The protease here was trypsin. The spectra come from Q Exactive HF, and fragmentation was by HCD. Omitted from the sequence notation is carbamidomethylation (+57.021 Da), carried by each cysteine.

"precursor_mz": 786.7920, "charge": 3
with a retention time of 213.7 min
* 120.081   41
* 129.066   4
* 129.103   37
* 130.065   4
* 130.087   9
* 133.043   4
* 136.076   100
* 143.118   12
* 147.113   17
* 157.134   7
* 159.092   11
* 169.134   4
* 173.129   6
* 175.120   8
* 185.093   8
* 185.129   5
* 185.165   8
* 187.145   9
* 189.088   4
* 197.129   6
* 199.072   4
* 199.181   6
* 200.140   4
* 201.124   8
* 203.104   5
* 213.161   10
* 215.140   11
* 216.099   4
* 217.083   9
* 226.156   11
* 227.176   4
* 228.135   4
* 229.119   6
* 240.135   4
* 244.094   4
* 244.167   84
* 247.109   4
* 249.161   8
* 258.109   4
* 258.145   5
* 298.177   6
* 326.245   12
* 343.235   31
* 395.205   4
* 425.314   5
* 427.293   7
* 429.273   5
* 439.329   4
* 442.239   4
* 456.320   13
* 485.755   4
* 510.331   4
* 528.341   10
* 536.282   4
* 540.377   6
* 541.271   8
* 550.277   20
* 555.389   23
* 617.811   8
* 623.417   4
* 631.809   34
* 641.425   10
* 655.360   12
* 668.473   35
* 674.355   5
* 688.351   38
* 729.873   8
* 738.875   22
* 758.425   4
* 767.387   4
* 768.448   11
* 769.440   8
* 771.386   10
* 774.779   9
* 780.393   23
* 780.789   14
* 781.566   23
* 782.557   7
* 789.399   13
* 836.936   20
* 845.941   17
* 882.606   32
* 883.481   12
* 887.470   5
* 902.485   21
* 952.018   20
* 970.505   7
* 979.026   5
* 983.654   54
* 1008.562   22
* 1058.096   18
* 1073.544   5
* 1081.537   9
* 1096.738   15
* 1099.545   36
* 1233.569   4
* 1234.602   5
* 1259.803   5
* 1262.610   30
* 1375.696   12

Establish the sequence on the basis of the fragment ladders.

Since the precursor at m/z 786.7920 has charge 3+, its neutral mass is 2357.354 Da.

Reading from the C-terminal end, the y series starts at water plus a proton (19.018):
y1 147.113: +128.095 = K
y2 244.167: +97.054 = P
y3 343.235: +99.068 = V
y4 456.320: +113.085 = L/I
y5 555.389: +99.069 = V
y6 668.473: +113.084 = L/I
y8 882.606: +214.133 = a gap that fits L/I + T (order open)
y9 983.654: +101.048 = T
y10 1096.738: +113.084 = L/I
y11 1259.803: +163.065 = Y
Final y -> MH+: 1098.56 = an open gap

Take a proton (1.007) as the start and read the b series from the N-terminus:
b2 258.145: +257.138 = a gap that fits E + K, or R + T (order open)
b3 395.205: +137.060 = H
b5 655.360: +260.155 = a gap that fits F + L/I (order open)
b6 768.448: +113.088 = L/I
b8 970.505: +202.057 = a gap that fits D + S (order open)
b9 1099.545: +129.040 = E
b10 1262.610: +163.065 = Y
b11 1375.696: +113.086 = L/I

Together the steps give {257.138}H{260.155}L{202.057}EYLT{214.133}LVLVPK, with each open stretch written as its mass. Leu and Ile weigh the same, so both are written L.

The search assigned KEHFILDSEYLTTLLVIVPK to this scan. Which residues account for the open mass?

KE weighs 257.138, for the gap of 257.138.
FI weighs 260.152, for the gap of 260.155.
DS weighs 202.059, for the gap of 202.057.
TL weighs 214.132, for the gap of 214.133.
Its calculated mass is 2357.325 Da, and the precursor gives 2357.354.

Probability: 0.99
Labelled peaks:
120.081  imm. F
129.103  y1-H2O+
130.087  y1-NH3+
136.076  imm. Y
147.113  y1+
169.134  int. VP-CO
185.093  int. TT-H2O
185.165  int. LV-CO
187.145  int. LT-CO
189.088  int. SE-CO
197.129  int. VP
199.072  int. SE-H2O
199.181  int. IL-CO
201.124  int. LD-CO
203.104  int. TT
213.161  int. LV
215.140  int. LT
217.083  int. SE
226.156  y2-H2O+
227.176  int. IL
229.119  int. LD
240.135  b2-H2O+
244.167  y2+
258.145  b2+
326.245  int. LLV
343.235  y3+
395.205  b3+
425.314  int. LVIV
427.293  int. TLLV
429.273  int. LTTL
439.329  int. LLVI
442.239  b7++
456.320  y4+
485.755  b8++
541.271  b9-H2O++
550.277  b9++
555.389  y5+
631.809  b10++
655.360  b5+
668.473  y6+
688.351  b11++
729.873  b12-H2O++
738.875  b12++
768.448  b6+
780.393  b13-H2O++
789.399  b13++
836.936  b14-H2O++
845.941  b14++
882.606  y8+
902.485  b15++
952.018  b16++
970.505  b8+
983.654  y9+
1008.562  b17++
1058.096  b18++
1081.537  b9-H2O+
1096.738  y10+
1099.545  b9+
1259.803  y11+
1262.610  b10+
1375.696  b11+